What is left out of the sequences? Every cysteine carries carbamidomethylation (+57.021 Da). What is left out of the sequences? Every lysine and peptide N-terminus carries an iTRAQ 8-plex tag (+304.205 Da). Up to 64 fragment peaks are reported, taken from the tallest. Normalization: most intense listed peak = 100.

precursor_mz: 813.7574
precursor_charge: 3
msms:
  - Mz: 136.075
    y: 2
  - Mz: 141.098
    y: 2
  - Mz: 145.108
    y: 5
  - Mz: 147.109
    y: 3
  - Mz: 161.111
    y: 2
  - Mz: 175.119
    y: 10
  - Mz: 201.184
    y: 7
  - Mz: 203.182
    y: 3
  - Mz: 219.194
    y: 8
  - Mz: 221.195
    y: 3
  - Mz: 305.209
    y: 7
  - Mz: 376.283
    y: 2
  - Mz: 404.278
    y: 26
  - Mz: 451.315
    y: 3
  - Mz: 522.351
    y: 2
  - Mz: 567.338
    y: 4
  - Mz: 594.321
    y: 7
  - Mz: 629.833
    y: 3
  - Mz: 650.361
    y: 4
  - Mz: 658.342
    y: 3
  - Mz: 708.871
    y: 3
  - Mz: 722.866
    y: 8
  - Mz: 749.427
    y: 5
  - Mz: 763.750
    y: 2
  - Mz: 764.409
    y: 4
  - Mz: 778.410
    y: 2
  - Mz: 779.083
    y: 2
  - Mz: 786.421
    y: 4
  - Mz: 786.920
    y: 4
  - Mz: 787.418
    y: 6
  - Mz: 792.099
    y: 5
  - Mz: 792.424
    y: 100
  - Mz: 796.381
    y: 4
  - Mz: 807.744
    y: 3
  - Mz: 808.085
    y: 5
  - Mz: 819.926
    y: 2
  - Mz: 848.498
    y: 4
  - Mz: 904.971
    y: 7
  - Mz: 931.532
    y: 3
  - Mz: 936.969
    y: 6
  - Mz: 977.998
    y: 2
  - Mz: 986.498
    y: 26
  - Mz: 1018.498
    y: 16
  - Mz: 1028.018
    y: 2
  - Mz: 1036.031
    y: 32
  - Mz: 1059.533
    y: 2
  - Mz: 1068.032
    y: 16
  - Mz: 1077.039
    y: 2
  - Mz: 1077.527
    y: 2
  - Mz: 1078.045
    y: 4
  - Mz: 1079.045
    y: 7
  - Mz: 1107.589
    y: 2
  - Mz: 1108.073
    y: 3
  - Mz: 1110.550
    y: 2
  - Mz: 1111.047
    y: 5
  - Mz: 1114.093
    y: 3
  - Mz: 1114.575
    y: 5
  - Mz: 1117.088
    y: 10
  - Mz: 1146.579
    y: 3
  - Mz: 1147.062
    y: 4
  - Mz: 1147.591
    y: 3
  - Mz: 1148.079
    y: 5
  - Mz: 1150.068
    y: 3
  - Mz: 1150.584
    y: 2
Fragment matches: Imm-Y = 136.08; y1 = 175.12; a1 = 376.28; b1 = 404.28; b2 = 567.34; y6 = 650.36; y7 = 749.43; prec-CH4SO^3+ = 792.42; prec-H2O^3+ = 807.74; prec-NH3^3+ = 808.09; y8 = 848.50; y18-CH4SO^2+ = 904.97; y9-CH4SO = 931.53; y18^2+ = 936.97; y19-CH4SO^2+ = 986.50; y19^2+ = 1018.50; y10 = 1146.58; y10 13C = 1147.59
Interpretation: VYGLSNVQAGEM[+15.9949]VVFSAGLR plus a sodium ion in place of a proton (+21.982 Da), site not determined [low, 40%] / something unlisted [low, 60%]
Measured neutral mass: 2438.250 Da

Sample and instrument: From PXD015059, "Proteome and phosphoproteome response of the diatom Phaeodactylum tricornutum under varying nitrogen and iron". Sample from Phaeodactylum tricornutum. Sample details: material: cells. Protease for the digest: trypsin. The experiment used LTQ Orbitrap Velos as its mass spectrometer.